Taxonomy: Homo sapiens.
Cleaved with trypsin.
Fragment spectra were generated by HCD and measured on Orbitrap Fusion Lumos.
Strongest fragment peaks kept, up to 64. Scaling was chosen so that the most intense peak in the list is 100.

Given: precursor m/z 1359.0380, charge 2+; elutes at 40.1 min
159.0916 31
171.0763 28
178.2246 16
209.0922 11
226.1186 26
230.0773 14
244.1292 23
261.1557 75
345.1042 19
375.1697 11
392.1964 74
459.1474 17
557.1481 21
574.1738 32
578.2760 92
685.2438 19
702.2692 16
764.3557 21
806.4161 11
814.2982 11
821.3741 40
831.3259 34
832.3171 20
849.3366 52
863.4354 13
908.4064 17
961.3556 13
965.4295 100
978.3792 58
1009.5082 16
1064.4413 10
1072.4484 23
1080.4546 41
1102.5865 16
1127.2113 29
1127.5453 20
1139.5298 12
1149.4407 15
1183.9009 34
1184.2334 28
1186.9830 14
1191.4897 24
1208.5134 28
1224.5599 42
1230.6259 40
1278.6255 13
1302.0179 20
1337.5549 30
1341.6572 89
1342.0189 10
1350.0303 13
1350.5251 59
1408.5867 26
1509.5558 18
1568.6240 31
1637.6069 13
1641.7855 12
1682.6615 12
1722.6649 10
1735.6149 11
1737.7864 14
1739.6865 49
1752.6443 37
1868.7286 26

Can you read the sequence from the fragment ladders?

A neutral mass of 2716.061 Da follows from the precursor at m/z 1359.0380 with charge 2+.

With water plus a proton (19.018) as the starting point, the y ladder from the C-terminus reads:
y2 261.1557: +242.1379 = a gap (could be E + L/I, or K + N, in either order)
y3 392.1964: +131.0407 = M
y4 578.2760: +186.0796 = W
y5 764.3557: +186.0797 = W
y6 821.3741: +57.0184 = G
y7 908.4064: +87.0323 = S
y8 965.4295: +57.0231 = G
y9 1080.4546: +115.0251 = D
y10 1208.5134: +128.0588 = Q
y11 1337.5549: +129.0415 = E
y12 1408.5867: +71.0318 = A
y13 1568.6240: +160.0373 = C(+57.02)
y14 1682.6615: +114.0375 = N
y15 1739.6865: +57.0250 = G
y16 1868.7286: +129.0421 = E
What remains between the final y ion and the whole peptide (MH+)? 848.34 = residues left unassigned

In the b series, reading runs from the N-terminus and begins at a proton (1.007):
b2 230.0773: +229.0700 = a gap (could be D + N, in either order)
b3 345.1042: +115.0269 = D
b4 459.1474: +114.0432 = N
b5 574.1738: +115.0264 = D
b6 702.2692: +128.0954 = K
b7 849.3366: +147.0674 = F
b8 978.3792: +129.0426 = E
b10 1149.4407: +171.0615 = a gap (could be G + N, in either order)
b ion 1509.5558: +360.1151 = residues left unassigned
b ion 1637.6069: +128.0511 = Q
b ion 1752.6443: +115.0374 = D

What the steps support is {229.0700}DNDKFEGNC[+57.0215]AEQDGSGWWM{242.1379}; they leave the rest open.

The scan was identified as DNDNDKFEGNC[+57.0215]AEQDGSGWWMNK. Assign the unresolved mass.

DN weighs 229.070, for the gap of 229.0700.
NK weighs 242.138, for the gap of 242.1379.
Total: 2716.055 Da calculated, 2716.061 Da from the precursor.

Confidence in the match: 99%
Peaks accounted for:
* 261.1557 = y2+
* 392.1964 = y3+
* 578.2760 = y4+
* 764.3557 = y5+
* 821.3741 = y6+
* 908.4064 = y7+
* 965.4295 = y8+
* 1080.4546 = y9+
* 1208.5134 = y10+
* 1337.5549 = y11+
* 1408.5867 = y12+
* 1568.6240 = y13+
* 1682.6615 = y14+
* 1739.6865 = y15+
* 1868.7286 = y16+
* 1072.4484 = y18++
* 1186.9830 = y20++
* 230.0773 = b2+
* 345.1042 = b3+
* 459.1474 = b4+
* 574.1738 = b5+
* 702.2692 = b6+
* 849.3366 = b7+
* 978.3792 = b8+
* 1149.4407 = b10+
* 1509.5558 = b13+
* 1637.6069 = b14+
* 1752.6443 = b15+
* 244.1292 = y2-NH3+
* 375.1697 = y3-NH3+
* 1191.4897 = y10-NH3+
* 1722.6649 = y15-NH3+
* 557.1481 = b5-NH3+
* 685.2438 = b6-NH3+
* 831.3259 = b7-H2O+
* 832.3171 = b7-NH3+
* 961.3556 = b8-NH3+
* 1735.6149 = b15-NH3+
* 1350.0303 = precursor-H2O++
* 1350.5251 = precursor-NH3++
* 159.0916 = W immonium